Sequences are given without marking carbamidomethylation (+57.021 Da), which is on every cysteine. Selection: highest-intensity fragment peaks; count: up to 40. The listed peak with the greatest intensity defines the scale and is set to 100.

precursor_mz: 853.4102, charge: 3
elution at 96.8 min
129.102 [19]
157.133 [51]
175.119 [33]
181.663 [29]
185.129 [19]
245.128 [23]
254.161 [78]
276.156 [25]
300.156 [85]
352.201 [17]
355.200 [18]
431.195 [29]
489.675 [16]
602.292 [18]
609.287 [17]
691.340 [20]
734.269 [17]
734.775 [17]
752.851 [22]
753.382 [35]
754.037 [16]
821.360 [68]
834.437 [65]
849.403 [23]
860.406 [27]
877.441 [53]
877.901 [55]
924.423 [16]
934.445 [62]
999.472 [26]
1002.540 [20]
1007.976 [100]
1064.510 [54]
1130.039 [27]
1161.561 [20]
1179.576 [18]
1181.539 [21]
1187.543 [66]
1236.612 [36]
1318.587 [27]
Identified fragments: 157.13 a2; 175.12 y1; 185.13 b2; 300.16 b3; 431.20 b4; 691.34 b6; 821.36 y14(2+); 877.90 y15(2+); 924.42 y8; 934.45 y16(2+); 999.47 y17-17(2+); 1007.98 y17(2+); 1064.51 y18(2+); 1130.04 y19(2+); 1181.54 y10; 1187.54 y20(2+); 1318.59 y11
Candidates:
1. ALDMLFILHADHEQNCSTSTVR, 0.99
Mods: only the fixed ones; Calculated monoisotopic mass: 2557.2053 Da; Precursor mass error: +1.3 ppm; Matched intensity: 55%; Cleavages seen: 11 of 21; Protein match: Citrate synthase 1 (gltA2, P9WPD5); Protein positions: 221-242; Stretches of unproven order: A1-L2, H9-D11, E13-Q14, N15-V21

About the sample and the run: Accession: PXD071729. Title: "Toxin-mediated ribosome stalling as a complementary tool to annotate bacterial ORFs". Biological source: Mycobacterium tuberculosis H37Rv. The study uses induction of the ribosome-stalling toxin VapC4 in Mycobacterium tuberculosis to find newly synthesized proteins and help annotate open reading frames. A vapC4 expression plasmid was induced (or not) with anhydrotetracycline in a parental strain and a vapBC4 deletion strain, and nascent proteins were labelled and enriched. Digestion protease: trypsin. The mass spectrometer was Orbitrap Eclipse.